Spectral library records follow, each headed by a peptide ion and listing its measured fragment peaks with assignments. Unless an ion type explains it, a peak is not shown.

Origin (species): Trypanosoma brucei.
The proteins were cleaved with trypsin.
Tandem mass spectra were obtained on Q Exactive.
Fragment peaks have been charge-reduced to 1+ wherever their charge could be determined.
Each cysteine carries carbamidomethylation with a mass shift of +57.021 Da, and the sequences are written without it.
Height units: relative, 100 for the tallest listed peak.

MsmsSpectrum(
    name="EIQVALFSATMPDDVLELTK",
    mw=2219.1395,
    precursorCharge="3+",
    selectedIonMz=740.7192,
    m_z=np.array([101.072, 102.056, 104.053, 120.081, 129.103, 130.087, 147.113, 157.134, 171.113, 173.092, 185.093, 185.129, 200.140, 213.088, 215.139, 217.097, 225.124, 228.135, 235.108, 242.149, 243.135, 248.161, 284.197, 299.172, 328.115, 341.217, 353.182, 361.245, 371.193, 427.184, 452.251, 470.262, 490.288, 523.288, 540.264, 541.299, 580.794, 603.372, 636.376, 637.363, 654.383, 669.311, 702.445, 801.447, 817.466, 870.468, 932.492, 1029.548, 1160.585, 1261.638]),
    rel=np.array([5, 1, 17, 10, 2, 2, 3, 2, 2, 1, 2, 2, 1, 4, 10, 1, 4, 2, 1, 3, 4, 4, 2, 3, 8, 2, 18, 3, 6, 6, 8, 4, 7, 12, 3, 10, 2, 7, 3, 2, 10, 9, 4, 8, 8, 2, 6, 100, 6, 3]),
    assignment=["Imm-Q", "a1", "Imm-M", "Imm-F", "y1-H2O", "y1-NH3", "y1", "internal-AL-CO", "internal-VA", "internal-AT", "internal-PD-CO", "internal-AL", "internal-QV-CO", "internal-PD", "a2", "internal-FS-H2O", "b2-H2O", "internal-QV", "internal-FS", "internal-IQ", "b2", "y2", "internal-VAL", "internal-QVA", "internal-PDD", "internal-IQV", "b3-H2O", "y3", "b3", "internal-PDDV", "b4-H2O", "b4", "y4", "b5-H2O", "internal-PDDVL", "b5", "y10^2", "y5", "b6-H2O", "b6-NH3", "b6", "internal-PDDVLE", "y6", "b7", "y7", "b8-H2O", "y8", "y9", "y10", "y11"]
)
ID confidence: very high, 99%

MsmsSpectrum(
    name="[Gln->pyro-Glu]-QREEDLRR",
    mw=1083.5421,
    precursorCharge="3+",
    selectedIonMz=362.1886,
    m_z=np.array([101.071, 102.056, 112.087, 158.093, 175.119, 214.142, 222.656, 268.140, 314.193, 369.188, 427.277, 498.230, 526.227, 559.332, 641.252, 817.416, 1084.549]),
    rel=np.array([4, 3, 6, 2, 28, 5, 100, 4, 5, 2, 2, 3, 5, 2, 46, 15, 44]),
    assignment=["Imm-Q", "Imm-E", "Imm-R-NH3", "y1-NH3", "y1", "y3-NH3^2", "y3^2", "b2", "y2-NH3", "a3", "y3-NH3", "a4", "b4", "y4", "b5", "y6", "precursor"]
)
ID confidence: high, 85%

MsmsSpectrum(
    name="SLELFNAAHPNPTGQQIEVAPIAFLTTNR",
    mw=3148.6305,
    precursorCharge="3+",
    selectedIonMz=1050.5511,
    m_z=np.array([101.072, 110.072, 120.081, 171.114, 173.129, 175.120, 183.114, 183.150, 197.129, 201.124, 211.145, 214.155, 215.139, 216.098, 237.124, 242.150, 243.135, 330.168, 371.194, 390.207, 443.252, 491.254, 604.339, 751.409, 822.453, 844.899, 901.452, 983.486, 1032.584, 1103.629, 1194.585, 1202.693, 1223.630, 1331.740, 1444.801, 1705.833, 1818.906, 1930.956, 2100.995]),
    rel=np.array([7, 2, 10, 1, 16, 12, 1, 8, 7, 18, 4, 2, 4, 3, 6, 2, 8, 13, 2, 2, 3, 7, 5, 9, 15, 4, 2, 5, 100, 34, 6, 11, 2, 26, 6, 11, 4, 2, 11]),
    assignment=["Imm-Q", "Imm-H", "Imm-F", "internal-VA", "a2", "y1", "b2-H2O", "internal-PI-CO", "internal-LT-H2O", "b2", "internal-PI", "internal-QI-CO", "internal-LT", "internal-TN", "y4-H2O^2", "internal-QI", "internal-LE", "b3", "internal-QIE", "y3", "b4", "y4", "y5", "y6", "y7", "b16-NH3^2", "b17-NH3^2", "b9", "y9", "y10", "b11", "y11", "y23^2", "y12", "y13", "b16", "b17", "b18-NH3", "b20-NH3"]
)
ID confidence: very high, 99%